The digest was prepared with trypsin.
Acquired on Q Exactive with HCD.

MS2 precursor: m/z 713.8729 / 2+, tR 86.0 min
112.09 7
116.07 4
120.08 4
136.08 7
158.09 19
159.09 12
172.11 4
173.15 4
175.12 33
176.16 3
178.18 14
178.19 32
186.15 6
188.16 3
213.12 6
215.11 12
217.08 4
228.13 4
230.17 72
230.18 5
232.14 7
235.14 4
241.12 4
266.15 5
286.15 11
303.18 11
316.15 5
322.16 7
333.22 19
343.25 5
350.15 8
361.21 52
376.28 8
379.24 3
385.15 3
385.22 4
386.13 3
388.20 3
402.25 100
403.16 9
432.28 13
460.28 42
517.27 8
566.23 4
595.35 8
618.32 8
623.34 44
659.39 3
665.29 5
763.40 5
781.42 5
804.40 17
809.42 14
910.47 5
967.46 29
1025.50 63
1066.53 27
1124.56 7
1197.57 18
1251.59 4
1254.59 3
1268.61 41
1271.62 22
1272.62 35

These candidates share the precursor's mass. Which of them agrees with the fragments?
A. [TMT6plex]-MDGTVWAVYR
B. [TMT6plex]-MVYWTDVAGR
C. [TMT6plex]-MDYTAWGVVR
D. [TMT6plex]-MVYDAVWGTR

Best fit: B
Count the b and y ions that match: 3 for A, 16 for B, 3 for C and 7 for D.

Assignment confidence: 99%
Fragment matches: 112.09: imm(R-NH3), 136.08: imm(Y), 158.09: y1-NH3, 159.09: imm(W), 175.12: y1, 215.11: y2-NH3, 217.08: int. TD, 228.13: int. VAG, 230.17: whole tag, 232.14: y2, 286.15: y3-NH3, 303.18: y3, 316.15: int. TDV, 322.16: int. YW-CO, 333.22: a1, 350.15: int. YW, 361.21: b1, 385.15: int. WTD-H2O, 385.22: y4-NH3, 402.25: y4, 403.16: int. WTD, 432.28: a2, 460.28: b2, 517.27: y5, 566.23: int. YWTD, 595.35: a3, 618.32: y6, 623.34: b3, 781.42: a4, 804.40: y7, 809.42: b4, 910.47: b5, 967.46: y8, 1025.50: b6, 1066.53: y9, 1124.56: b7